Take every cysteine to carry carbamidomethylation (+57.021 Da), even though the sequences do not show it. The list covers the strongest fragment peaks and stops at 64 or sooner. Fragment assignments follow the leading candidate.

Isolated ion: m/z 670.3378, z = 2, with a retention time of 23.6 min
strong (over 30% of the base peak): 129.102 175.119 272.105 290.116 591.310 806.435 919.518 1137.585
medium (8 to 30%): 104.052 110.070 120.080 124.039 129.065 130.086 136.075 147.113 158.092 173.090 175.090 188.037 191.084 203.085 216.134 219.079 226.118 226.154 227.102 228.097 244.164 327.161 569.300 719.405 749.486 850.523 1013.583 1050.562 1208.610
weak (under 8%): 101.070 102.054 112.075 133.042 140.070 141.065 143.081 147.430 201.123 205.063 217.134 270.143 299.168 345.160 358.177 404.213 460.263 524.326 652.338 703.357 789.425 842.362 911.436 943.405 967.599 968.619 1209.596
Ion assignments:
imm E 102.054
imm M 104.052
y1-NH3 158.092
a2 175.090
y1 175.119
internal-SM-CO 191.084
internal-LS 201.123
b2 203.085
internal-SK 216.134
internal-SM 219.079
b3-H2O 272.105
b3 290.116
internal-SKST 404.213
y8 2+ 460.263
y10 2+ 569.300
y5 591.310
y6 719.405
y7 806.435
y8 919.518
y9 1050.562
y10 1137.585
ID: MASMLSKSTVER
Match confidence: 0.99
Mods: none
Calculated monoisotopic mass: 1338.6636 Da
Error: -1.9 ppm
Matched intensity: 52%
Backbone bonds with an ion: 7 of 11
Precursor neutral mass: 1338.661 Da

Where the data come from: Experimental condition: run type: standard. MS2 fragmentation method: HCD. Source: synthetic peptides.